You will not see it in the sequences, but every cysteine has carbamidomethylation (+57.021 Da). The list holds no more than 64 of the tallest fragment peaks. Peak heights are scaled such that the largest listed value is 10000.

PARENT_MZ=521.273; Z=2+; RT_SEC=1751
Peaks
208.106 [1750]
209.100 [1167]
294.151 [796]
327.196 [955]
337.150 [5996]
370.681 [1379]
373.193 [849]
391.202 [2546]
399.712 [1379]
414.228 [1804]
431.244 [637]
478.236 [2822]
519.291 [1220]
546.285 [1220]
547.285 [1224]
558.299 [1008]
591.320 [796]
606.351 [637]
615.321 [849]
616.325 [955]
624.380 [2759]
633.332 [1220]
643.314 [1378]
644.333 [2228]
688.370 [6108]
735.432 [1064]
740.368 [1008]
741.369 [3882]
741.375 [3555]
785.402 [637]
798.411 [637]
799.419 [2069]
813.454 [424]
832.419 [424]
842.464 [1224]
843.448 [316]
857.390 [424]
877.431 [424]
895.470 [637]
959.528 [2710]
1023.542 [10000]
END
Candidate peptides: {"QPQPISPM(ox)K": "99%"}
PTMs: oxidation on M8 | Molecular formula: C45H76N12O14S | Monoisotopic mass: 1040.5325 Da | Bond coverage: 5 of 8
Peak annotations: 688.370 y6, 337.150 b3-NH3, 478.236 y4, 391.202 y3, 208.106 b2-H2O, 399.712 y7-H2O 2+, 547.285 b5-NH3, 633.332 b6-H2O, 373.193 y3-H2O, 294.151 y2, 591.320 y5, 895.470 y8-H2O, 877.431 b8-H2O

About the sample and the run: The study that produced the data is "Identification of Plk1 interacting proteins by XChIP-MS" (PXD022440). The sample comes from Xenopus laevis. Protease: trypsin. Data were collected on TripleTOF 4600.